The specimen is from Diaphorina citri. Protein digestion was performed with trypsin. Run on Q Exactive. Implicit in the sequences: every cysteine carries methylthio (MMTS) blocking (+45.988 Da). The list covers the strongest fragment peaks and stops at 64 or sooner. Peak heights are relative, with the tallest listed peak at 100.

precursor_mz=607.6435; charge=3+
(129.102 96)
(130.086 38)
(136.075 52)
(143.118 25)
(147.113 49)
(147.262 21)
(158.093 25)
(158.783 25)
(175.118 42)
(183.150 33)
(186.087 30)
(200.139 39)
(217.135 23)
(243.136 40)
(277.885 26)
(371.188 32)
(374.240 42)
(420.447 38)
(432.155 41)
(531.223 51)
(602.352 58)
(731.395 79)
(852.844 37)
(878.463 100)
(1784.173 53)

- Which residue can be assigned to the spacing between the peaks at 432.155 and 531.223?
  Gap 99.068: valine (V), residue mass 99.068.

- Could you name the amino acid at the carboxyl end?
  Residue: lysine (K).

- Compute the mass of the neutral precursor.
  1819.909 Da, the result of (m/z minus 1.00728) times 3.

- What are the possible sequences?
  NADMVIEAVFEDINIK, confident

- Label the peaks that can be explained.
  147.113 = y1; 374.240 = y3; 602.352 = y5; 731.395 = y6; 878.463 = y7; 186.087 = b2; 432.155 = b4; 531.223 = b5; 129.102 = y1-H2O; 130.086 = y1-NH3; 158.093 = a2; 243.136 = int IE

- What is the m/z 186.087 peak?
  m/z 186.087 = b2; the first 2 residues (NA), charge 1+.

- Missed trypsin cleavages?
  No site was missed.

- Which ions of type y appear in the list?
  y1, y3, y5, y6 and y7.

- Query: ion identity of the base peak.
  For m/z 878.463, the assignment is y7: the last 7 residues (FEDINIK), charge 1+.